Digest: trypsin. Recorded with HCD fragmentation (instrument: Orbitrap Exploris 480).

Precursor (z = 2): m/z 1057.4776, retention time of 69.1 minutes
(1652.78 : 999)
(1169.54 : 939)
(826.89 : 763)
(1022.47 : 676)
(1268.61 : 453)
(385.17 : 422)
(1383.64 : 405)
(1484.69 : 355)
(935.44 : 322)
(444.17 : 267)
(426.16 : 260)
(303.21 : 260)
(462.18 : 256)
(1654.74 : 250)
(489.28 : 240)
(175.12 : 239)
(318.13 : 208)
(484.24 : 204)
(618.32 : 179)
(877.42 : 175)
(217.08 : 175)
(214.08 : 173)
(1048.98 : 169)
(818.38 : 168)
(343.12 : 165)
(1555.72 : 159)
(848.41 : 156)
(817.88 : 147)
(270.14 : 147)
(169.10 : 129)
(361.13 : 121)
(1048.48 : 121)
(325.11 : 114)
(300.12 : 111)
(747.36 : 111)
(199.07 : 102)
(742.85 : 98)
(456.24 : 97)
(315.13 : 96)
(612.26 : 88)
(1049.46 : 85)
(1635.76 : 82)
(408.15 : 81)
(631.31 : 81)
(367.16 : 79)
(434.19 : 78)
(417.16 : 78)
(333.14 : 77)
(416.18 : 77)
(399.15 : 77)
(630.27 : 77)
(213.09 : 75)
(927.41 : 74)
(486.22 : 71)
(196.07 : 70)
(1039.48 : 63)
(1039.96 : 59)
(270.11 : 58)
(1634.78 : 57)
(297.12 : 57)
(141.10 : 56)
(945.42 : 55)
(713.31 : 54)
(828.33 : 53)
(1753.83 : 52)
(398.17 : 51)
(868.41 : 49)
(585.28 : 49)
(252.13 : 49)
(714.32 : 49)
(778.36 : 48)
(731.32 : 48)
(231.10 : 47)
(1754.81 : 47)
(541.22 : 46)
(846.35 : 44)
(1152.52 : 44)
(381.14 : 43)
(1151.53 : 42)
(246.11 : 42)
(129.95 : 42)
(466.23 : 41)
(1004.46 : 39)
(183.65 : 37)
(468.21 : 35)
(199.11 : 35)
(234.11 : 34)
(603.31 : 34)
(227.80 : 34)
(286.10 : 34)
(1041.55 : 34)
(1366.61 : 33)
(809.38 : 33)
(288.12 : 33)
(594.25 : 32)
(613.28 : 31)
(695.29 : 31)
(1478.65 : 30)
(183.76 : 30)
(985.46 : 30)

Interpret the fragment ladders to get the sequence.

With a charge of 2+, the precursor at m/z 1057.4776 amounts to 2112.941 Da as a neutral molecule.

In the y series, reading runs from the C-terminus and begins at water plus a proton (19.018):
y1 175.12: +156.10 = R
y2 303.21: +128.09 = K
y? 489.28: +186.07 = tentatively W, or A + D, or E + G, order unknown
y? 618.32: +129.04 = E
y? 747.36: +129.04 = E
y? 848.41: +101.05 = T
y? 935.44: +87.03 = S
y? 1022.47: +87.03 = S
y? 1169.54: +147.07 = F
y? 1268.61: +99.07 = V
y? 1383.64: +115.03 = D
y? 1484.69: +101.05 = T
y? 1555.72: +71.03 = A
y? 1652.78: +97.06 = P
y? 1753.83: +101.05 = T
What is left from the last y ion to MH+: 360.12 = a gap, left open

The b ladder begins at 1.007 (a proton) and is read from the N-terminus:
b? 361.13: +360.12 = a gap, left open
b? 462.18: +101.05 = T
b? 630.27: +168.09 = tentatively A + P, order unknown
b? 731.32: +101.05 = T
b? 846.35: +115.03 = D
b? 945.42: +99.07 = V

These steps get as far as <gap 360.12>TPATDVFSSTEE<gap 186.07>KR, leaving the gaps open.

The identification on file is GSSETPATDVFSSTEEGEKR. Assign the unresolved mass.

- GSSE: calculated 360.128, observed 360.12
- GE: calculated 186.064, observed 186.07
The peptide's calculated mass is 2112.945 Da.

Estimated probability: 99%
Labelled peaks: 175.12 -> y1+, 303.21 -> y2+, 489.28 -> y4+, 618.32 -> y5+, 747.36 -> y6+, 848.41 -> y7+, 935.44 -> y8+, 1022.47 -> y9+, 1169.54 -> y10+, 1268.61 -> y11+, 1383.64 -> y12+, 1484.69 -> y13+, 742.85 -> y13++, 1555.72 -> y14+, 778.36 -> y14++, 1652.78 -> y15+, 826.89 -> y15++, 1753.83 -> y16+, 877.42 -> y16++, 985.46 -> y18++, 361.13 -> b4+, 462.18 -> b5+, 630.27 -> b7+, 731.32 -> b8+, 846.35 -> b9+, 945.42 -> b10+, 1004.46 -> y9-H2O+, 1151.53 -> y10-H2O+, 1152.52 -> y10-NH3+, 1366.61 -> y12-NH3+, 1635.76 -> y15-NH3+, 817.88 -> y15-H2O++, 818.38 -> y15-NH3++, 868.41 -> y16-H2O++, 214.08 -> b3-H2O+, 343.12 -> b4-H2O+, 444.17 -> b5-H2O+, 541.22 -> b6-H2O+, 612.26 -> b7-H2O+, 713.31 -> b8-H2O+, 828.33 -> b9-H2O+, 927.41 -> b10-H2O+, 333.14 -> a4+, 434.19 -> a5+, 141.10 -> PA-CO internal, 169.10 -> PA internal, 199.07 -> SE-H2O internal, 199.11 -> TP internal, 213.09 -> ET-H2O internal, 217.08 -> SE internal, 231.10 -> ET internal, 252.13 -> TPA-H2O internal, 270.11 -> ATD-H2O internal, 270.14 -> TPA internal, 288.12 -> ATD internal, 300.12 -> SET-H2O internal, 318.13 -> SET internal, 385.17 -> PATD internal, 417.16 -> TEEG internal, 484.24 -> PATDV internal, 631.31 -> PATDVF internal